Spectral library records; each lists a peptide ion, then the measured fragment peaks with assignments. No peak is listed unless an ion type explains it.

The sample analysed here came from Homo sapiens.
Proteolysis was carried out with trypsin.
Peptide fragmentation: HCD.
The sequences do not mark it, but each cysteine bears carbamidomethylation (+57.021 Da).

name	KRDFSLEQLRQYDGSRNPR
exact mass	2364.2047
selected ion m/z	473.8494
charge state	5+
175.119(10) y1
192.105(10) b3-NH3^2
272.172(14) y2
343.688(88) y6^2
383.203(14) b3-NH3
400.230(11) b3
470.444(22) prec-NH3^5
470.644(32) prec-NH3^5 iso1
470.843(26) prec-NH3^5 iso2
497.258(29) y12^3
530.276(14) b4-NH3
540.273(100) y13^3
577.968(40) y14^3
606.976(18) y15^3
607.313(25) y15^3 iso1
616.305(9) y10-NH3^2
617.305(32) b5-NH3
629.342(17) y5
656.002(14) y16^3
$$$$
Conf.: high

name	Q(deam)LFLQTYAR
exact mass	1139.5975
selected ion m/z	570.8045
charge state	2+
120.081(76) imm F
136.076(14) imm Y
158.092(3) y1-NH3
175.119(18) y1
215.139(77) a2
225.123(11) b2-H2O
229.131(4) y2-NH3
233.165(25) int. LF-CO
242.150(6) int. LQ
243.134(40) b2
246.156(8) y2
261.160(12) int. LF
265.118(8) int. TY
310.660(6) y5-H2O^2
367.203(3) y6-H2O^2
372.192(21) b3-H2O
389.217(3) int. FLQ
390.203(12) b3
392.194(3) y3-NH3
409.220(17) y3
485.275(3) b4-H2O
493.239(3) y4-NH3
510.267(66) y4
620.315(14) y5-H2O
621.301(22) y5-NH3
638.325(100) y5
734.387(6) y6-NH3
751.409(72) y6
881.451(3) y7-NH3
898.478(73) y7
$$$$
Conf.: high